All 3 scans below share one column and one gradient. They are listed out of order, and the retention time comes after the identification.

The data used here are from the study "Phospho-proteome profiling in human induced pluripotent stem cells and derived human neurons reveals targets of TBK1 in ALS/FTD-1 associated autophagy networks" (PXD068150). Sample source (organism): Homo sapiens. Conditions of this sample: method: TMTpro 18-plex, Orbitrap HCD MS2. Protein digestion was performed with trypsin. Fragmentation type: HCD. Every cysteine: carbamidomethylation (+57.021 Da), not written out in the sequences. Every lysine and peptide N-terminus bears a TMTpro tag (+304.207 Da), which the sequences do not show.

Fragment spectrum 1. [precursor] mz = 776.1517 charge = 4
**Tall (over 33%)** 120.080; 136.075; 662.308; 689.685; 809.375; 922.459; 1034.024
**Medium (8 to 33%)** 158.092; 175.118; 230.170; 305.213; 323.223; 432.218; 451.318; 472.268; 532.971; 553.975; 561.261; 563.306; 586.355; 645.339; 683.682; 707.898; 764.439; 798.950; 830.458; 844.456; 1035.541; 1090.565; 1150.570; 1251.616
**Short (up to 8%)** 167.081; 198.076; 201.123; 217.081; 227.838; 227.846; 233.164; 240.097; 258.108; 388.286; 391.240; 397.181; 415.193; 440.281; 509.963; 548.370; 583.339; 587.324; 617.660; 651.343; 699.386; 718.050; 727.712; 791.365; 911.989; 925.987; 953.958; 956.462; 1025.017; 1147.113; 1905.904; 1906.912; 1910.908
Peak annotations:
y6 809.375
b11^2 1034.024
b11^3 689.685
y7 922.459
y5 662.308
Imm-Y 136.075
Imm-F 120.080
b6^2 707.898
y1 175.118
b6^3 472.268
b8^2 844.456
y9 1150.570
y8 1035.541
y4 561.261
b8^3 563.306
y3 432.218
b4^2 586.355
b7^2 764.439
b12^2 1090.565
y1-NH3 158.092
y10 1251.616
tag ion 305.213
b9^2 925.987
b9^3 617.660
y6-H2O 791.365
b7^3 509.963
b10^3 651.343
b6-NH3^2 699.386
EQ-H2O internal 240.097
EQ internal 258.108
b4^3 391.240
b11-H2O^2 1025.017
TD internal 217.081
b13^2 1147.113
y3-NH3 415.193
Suggested sequence: KRYDQDLCYTDILFTEQER [confident]
Recorded at 156.1 min

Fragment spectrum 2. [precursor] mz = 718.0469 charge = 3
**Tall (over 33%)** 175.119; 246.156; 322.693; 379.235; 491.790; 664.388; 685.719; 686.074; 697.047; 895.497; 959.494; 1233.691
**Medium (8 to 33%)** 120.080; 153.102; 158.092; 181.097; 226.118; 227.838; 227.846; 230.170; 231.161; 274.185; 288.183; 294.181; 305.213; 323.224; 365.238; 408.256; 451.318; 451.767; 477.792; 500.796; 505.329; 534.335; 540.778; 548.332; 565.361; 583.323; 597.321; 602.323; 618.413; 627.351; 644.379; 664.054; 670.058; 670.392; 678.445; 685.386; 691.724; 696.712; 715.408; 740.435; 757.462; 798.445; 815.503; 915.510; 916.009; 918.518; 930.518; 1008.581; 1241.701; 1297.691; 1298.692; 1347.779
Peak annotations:
y8-CH4SO 895.497
b3-H3PO4^2 322.693
b4-H3PO4^2 379.235
y2 246.156
y11-CH4SO 1233.691
y1 175.119
y8 959.494
b6-H3PO4^2 491.790
y6 715.408
parent-H3PO4^3 685.386
b6^2 540.778
b1^2 231.161
b7-H3PO4^2 548.332
b7^2 597.321
y7-CH4SO 798.445
tag ion 305.213
y11 isotope 1298.692
b4-H3PO4 757.462
b3-H3PO4 644.379
y5 602.323
parent-CH4SO^3 696.712
b2^2 288.183
y1-NH3 158.092
y11 1297.691
y9-CH4SO 1008.581
Suggested sequence: RNS(ph)LPQIPM(ox)LNLEAR [confident]
Recorded at 166.0 min

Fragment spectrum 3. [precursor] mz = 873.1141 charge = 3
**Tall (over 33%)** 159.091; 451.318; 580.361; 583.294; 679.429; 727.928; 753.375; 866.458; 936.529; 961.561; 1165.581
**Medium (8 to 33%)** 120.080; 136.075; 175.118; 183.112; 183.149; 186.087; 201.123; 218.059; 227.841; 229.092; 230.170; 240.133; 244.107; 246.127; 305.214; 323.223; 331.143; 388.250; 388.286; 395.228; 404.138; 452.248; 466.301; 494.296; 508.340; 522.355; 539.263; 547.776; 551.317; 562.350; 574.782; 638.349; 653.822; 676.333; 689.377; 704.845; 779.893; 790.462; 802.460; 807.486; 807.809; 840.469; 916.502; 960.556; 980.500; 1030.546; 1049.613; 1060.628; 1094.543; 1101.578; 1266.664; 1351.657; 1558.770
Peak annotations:
y2 580.361
Imm-W 159.091
y1 451.318
b8 1165.581
b4 753.375
y3 679.429
b5 866.458
y5 936.529
y4 807.486
b4-CH4SO 689.377
b6 980.500
b8-CH4SO 1101.578
tag ion 305.214
b7 1094.543
b1 452.248
y8 1266.664
b9 1351.657
b2 551.317
y6 1049.613
y2-H2O 562.350
y4-NH3 790.462
b7-CH4SO 1030.546
GC internal 218.059
b3 638.349
b6-CH4SO 916.502
WGC internal 404.138
WG internal 244.107
b5-CH4SO 802.460
GCL internal 331.143
NN internal 229.092
NA internal 186.087
Suggested sequence: M(ox)VSDINNAWGCLEQVEK [confident]
Recorded at 176.8 min